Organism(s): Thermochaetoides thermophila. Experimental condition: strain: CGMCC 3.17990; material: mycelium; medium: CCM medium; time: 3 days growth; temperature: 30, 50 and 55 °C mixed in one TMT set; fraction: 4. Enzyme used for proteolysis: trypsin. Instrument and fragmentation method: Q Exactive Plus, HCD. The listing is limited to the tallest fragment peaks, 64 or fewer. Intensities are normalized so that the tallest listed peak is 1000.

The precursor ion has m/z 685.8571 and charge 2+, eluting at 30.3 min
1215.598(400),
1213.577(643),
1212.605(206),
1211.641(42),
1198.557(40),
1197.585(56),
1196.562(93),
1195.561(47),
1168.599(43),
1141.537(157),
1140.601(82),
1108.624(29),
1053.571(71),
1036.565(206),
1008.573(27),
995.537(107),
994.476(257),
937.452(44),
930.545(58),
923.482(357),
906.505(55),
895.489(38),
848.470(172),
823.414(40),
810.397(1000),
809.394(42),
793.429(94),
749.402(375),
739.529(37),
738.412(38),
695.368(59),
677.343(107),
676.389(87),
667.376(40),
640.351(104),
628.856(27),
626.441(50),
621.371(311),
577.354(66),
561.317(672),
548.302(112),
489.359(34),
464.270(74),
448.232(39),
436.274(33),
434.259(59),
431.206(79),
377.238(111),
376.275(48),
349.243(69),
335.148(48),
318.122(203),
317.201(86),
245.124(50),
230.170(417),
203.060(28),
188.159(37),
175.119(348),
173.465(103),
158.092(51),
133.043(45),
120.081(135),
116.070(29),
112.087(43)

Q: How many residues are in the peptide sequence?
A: 9 amino acid residues.

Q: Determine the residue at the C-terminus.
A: Arginine [R].

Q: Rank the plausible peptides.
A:
1. (+229.16)-FGNFDILC(+57.02)R, 99%

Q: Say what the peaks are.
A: 112.087 [Imm-R-NH3], 120.081 [Imm-F], 133.043 [Imm-C(cam)], 158.092 [y1-NH3], 175.119 [y1], 230.170 [cleaved tag], 318.122 [y2-NH3], 335.148 [y2], 349.243 [a1], 377.238 [b1], 431.206 [y3-NH3], 434.259 [b2], 448.232 [y3], 548.302 [b3], 561.317 [y4], 667.376 [a4], 677.343 [parent-NH3++], 695.368 [b4], 810.397 [b5], 823.414 [y6], 895.489 [a6], 923.482 [b6], 937.452 [y7], 994.476 [y8], 1008.573 [a7], 1036.565 [b7]
Probably mixed in: (+229.16)-SFIGDVFISR [z=2] - 464.270 [b2], 577.354 [b3], 621.371 [y5], 749.402 [b5], 848.470 [b6], 906.505 [y8], 995.537 [b7], 1053.571 [y9], 1108.624 [b8]